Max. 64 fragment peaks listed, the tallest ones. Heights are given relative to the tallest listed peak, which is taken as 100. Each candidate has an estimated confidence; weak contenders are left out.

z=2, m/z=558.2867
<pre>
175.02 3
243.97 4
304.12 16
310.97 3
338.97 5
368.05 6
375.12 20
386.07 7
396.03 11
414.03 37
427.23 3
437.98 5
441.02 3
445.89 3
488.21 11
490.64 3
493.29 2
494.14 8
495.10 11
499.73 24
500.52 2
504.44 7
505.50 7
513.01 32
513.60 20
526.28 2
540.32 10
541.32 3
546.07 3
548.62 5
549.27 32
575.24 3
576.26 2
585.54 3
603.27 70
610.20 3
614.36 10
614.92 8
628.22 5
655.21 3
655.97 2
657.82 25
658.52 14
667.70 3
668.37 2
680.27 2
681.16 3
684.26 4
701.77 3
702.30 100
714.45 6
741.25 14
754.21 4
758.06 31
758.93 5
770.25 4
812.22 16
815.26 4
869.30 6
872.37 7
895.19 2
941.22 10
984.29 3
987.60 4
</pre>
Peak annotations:
175.02 → y1
304.12 → y2
375.12 → y3
488.21 → y4
603.27 → y5
702.30 → y6
815.26 → y7
872.37 → y8
243.97 → b3
414.03 → b5
513.01 → b6
628.22 → b7
741.25 → b8
812.22 → b9
941.22 → b10
684.26 → y6-18
396.03 → b5-18
495.10 → b6-18
610.20 → b7-18
549.27 → precursor-18^2+
Plausible peptides: {"GADGLVDLAER": "99%"}
Modifications: none
Molecular formula: C46H78N14O18
Monoisotopic mass: 1114.5619 Da
Error: -2.7 ppm
Intensity explained: 59%
Bond coverage: 8 of 10
Taxon: Halobacterium salinarum

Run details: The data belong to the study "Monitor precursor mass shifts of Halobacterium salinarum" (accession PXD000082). Organisms in this study: Halobacterium salinarum and Homo sapiens. The study monitors systematic precursor mass shifts in high-resolution LC-MS/MS proteomics data, using tryptic digests of Halobacterium salinarum NRC-1 lysates, including a gas vesicle-depleted lysate, and human lung adenocarcinoma cell line lysates. This run is a gas vesicle-depleted lysate of H. salinarum NRC-1. Cells lysed; gas vesicles removed by flotation and ultracentrifugation (GV-depleted lysate); proteins trypsin-digested, C18 spin-column cleanup; LC-MS/MS on LTQ-Orbitrap XL, SEQUEST search. For digestion, trypsin was used. Fragmented using CID. MS2 resolution: low (0.5 m/z tolerance).